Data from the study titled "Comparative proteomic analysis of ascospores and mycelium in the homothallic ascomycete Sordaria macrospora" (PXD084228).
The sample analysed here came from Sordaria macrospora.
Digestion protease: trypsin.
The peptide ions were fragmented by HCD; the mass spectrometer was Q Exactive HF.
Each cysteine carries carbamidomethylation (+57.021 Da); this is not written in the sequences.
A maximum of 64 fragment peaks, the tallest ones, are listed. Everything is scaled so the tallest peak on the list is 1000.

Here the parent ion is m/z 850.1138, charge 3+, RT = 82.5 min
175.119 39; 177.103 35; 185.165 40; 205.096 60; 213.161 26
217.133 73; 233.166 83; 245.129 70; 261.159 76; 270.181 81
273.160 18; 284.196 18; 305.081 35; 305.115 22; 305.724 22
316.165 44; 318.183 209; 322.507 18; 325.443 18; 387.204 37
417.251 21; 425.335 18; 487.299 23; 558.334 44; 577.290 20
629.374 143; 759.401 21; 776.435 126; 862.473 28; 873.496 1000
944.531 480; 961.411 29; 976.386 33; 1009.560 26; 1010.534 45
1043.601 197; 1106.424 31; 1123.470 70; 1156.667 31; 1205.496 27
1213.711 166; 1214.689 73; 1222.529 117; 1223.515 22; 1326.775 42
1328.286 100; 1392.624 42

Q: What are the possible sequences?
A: GFLVCNSNCAVIGLVAPFAALQAR
Estimated confidence: 99%
Other candidates: none

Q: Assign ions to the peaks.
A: 175.119 -> y1, 487.299 -> y4, 558.334 -> y5, 629.374 -> y6, 776.435 -> y7, 873.496 -> y8, 944.531 -> y9, 1043.601 -> y10, 1156.667 -> y11, 1213.711 -> y12, 1326.775 -> y13, 205.096 -> b2, 318.183 -> b3, 417.251 -> b4, 577.290 -> b5, 1123.470 -> b10, 1222.529 -> b11, 1392.624 -> b13, 759.401 -> y7-NH3, 1106.424 -> b10-NH3, 1205.496 -> b11-NH3, 177.103 -> a2, 185.165 -> internal-LV-CO, 213.161 -> internal-LV, 217.133 -> internal-PF-CO, 233.166 -> internal-FL-CO, 245.129 -> internal-PF, 261.159 -> internal-FL, 270.181 -> internal-VIG, 284.196 -> internal-AVI, 316.165 -> internal-APF, 387.204 -> internal-APFA

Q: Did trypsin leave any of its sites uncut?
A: No missed sites.

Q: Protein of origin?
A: Aspartate-semialdehyde dehydrogenase (SMACR_01246, A0A8S8ZET6), residues 146 to 169.

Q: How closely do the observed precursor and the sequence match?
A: The calculated m/z is 850.1103, so the error is +4.1 ppm.